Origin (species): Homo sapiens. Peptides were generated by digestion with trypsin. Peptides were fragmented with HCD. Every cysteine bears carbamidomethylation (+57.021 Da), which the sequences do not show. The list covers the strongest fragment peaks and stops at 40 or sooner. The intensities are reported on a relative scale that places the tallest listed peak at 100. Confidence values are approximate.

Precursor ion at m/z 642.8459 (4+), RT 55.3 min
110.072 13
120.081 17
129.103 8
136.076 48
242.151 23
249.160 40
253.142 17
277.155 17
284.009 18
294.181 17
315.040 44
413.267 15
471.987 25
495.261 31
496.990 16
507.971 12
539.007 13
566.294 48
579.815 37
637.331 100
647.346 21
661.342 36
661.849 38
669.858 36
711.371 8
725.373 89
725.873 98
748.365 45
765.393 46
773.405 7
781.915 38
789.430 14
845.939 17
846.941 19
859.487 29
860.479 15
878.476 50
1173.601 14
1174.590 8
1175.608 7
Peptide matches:
1. LYGFKIHPMAYQLQLQAASNFK - confident
Chemical formula: C121H182N30O30S
Monoisotopic mass: 2567.3359 Da
Mass error: +7.2 ppm
Protein: Casein kinase II subunit beta (CSNK2B, P67870)
Position in protein: 187-208
Species: Homo sapiens
Order not shown by the fragments: L1-Y2, G3-H7, P8-A10, S19-N20, F21-K22
Fragment annotation: 110.072: immonium H; 120.081: immonium F; 129.103: y1-H2O; 136.076: immonium Y; 242.151: int(QL); 249.160: a2; 277.155: b2; 294.181: y2; 495.261: y4; 566.294: y5; 579.815: b10++; 637.331: y6; 661.342: b11++; 661.849: b11++ isotope; 725.373: b12++; 725.873: b12++ isotope; 748.365: y7-NH3; 765.393: y7; 773.405: b13-NH3++; 781.915: b13++; 845.939: b14++; 859.487: b7; 878.476: y8